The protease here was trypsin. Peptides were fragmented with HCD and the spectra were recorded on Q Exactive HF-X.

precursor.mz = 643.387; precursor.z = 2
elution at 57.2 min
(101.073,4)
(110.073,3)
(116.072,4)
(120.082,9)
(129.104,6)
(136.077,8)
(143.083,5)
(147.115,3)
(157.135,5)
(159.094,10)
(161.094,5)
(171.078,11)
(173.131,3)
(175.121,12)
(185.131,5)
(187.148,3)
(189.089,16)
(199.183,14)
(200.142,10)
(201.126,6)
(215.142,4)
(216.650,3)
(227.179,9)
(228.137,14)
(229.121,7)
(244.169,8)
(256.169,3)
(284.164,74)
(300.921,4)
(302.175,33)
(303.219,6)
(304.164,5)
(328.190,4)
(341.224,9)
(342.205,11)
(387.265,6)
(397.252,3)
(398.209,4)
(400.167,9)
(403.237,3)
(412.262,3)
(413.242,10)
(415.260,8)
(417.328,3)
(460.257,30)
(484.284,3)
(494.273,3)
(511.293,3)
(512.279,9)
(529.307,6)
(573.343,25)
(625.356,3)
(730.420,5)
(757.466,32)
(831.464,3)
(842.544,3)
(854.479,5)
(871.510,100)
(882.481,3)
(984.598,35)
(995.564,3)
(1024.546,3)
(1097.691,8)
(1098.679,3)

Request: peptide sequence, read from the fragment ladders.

The precursor appears at m/z 643.387 with charge 2+; its neutral mass is 1284.759 Da.

Beginning at water plus a proton (19.018), read the y ions from the C-terminus:
y1 175.121: +156.103 = R
y2 304.164: +129.043 = E
y3 403.237: +99.073 = V
y4 460.257: +57.020 = G
y5 573.343: +113.086 = L/I
y7 757.466: +184.123 = a gap that fits A + L/I (order open)
y8 871.510: +114.044 = N
y9 984.598: +113.088 = L/I
y10 1097.691: +113.093 = L/I
From the last y ion to the intact peptide (MH+): 188.08 = a gap that fits G + M, or S + T (order open)

b ions, from the N-terminus, starting at a proton (1.007):
b2 189.089: +188.082 = a gap that fits G + M, or S + T (order open)
b3 302.175: +113.086 = L/I
b4 415.260: +113.085 = L/I
b5 529.307: +114.047 = N

Partial sequence: <188.082>LLN<184.123>LGVER. Read L as L or I.

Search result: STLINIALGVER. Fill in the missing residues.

188.082 = ST (calculated 188.080)
184.123 = IA (calculated 184.121)
Total: 1284.740 Da calculated, 1284.759 Da from the precursor.

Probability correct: 0.99
Annotated peaks:
157.135	internal-IA-CO
161.094	a2
171.078	b2-H2O
175.121	y1
185.131	internal-IA
187.148	internal-TL-CO
189.089	b2
199.183	internal-LI-CO
200.142	internal-IN-CO
201.126	internal-VE-CO
215.142	internal-TL
227.179	internal-LI
228.137	internal-IN
229.121	internal-VE
284.164	b3-H2O
302.175	b3
304.164	y2
341.224	internal-LIN
387.265	a4
397.252	b4-H2O
403.237	y3
412.262	internal-INIA
415.260	b4
460.257	y4
484.284	y9-NH3 2+
511.293	b5-H2O
512.279	b5-NH3
529.307	b5
573.343	y5
757.466	y7
854.479	y8-NH3
871.510	y8
984.598	y9
1097.691	y10